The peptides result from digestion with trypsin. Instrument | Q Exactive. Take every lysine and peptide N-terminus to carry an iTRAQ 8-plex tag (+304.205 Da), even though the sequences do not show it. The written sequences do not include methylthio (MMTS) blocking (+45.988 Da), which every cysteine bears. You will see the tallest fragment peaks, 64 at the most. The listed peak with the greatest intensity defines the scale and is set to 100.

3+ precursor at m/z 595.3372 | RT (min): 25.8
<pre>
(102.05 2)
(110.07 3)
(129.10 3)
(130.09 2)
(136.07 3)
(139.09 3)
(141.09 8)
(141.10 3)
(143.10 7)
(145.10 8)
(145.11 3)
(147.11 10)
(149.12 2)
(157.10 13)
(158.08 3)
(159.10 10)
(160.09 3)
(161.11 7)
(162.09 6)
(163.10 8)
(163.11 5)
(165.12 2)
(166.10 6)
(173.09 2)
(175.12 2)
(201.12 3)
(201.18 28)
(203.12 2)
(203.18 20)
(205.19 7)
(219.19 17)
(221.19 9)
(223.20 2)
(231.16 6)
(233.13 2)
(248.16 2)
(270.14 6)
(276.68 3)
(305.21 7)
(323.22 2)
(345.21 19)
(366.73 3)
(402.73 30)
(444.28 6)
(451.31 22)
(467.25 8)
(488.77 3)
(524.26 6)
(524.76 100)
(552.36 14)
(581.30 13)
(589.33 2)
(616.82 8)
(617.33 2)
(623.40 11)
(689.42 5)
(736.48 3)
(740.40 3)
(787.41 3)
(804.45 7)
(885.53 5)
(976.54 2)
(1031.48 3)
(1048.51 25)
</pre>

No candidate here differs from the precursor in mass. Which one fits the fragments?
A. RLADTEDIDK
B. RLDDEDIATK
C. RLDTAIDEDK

The peptide is RLDDEDIATK (B). How many b and y ions does each candidate match? 3 for A, 15 for B and 4 for C.

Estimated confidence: 99%
Identified fragments: imm. E (102.05); int. AT (173.09); b1++ (231.16); y2++ (276.68); cleaved tag (305.21); b3++ (345.21); b4++ (402.73); y1 (451.31); b5++ (467.25); b6++ (524.76); y2 (552.36); b7++ (581.30); prec-H2O+++ (589.33); b8++ (616.82); y3 (623.40); b3 (689.42); y4 (736.48); b4-NH3 (787.41); b4 (804.45); b6-NH3 (1031.48); b6 (1048.51)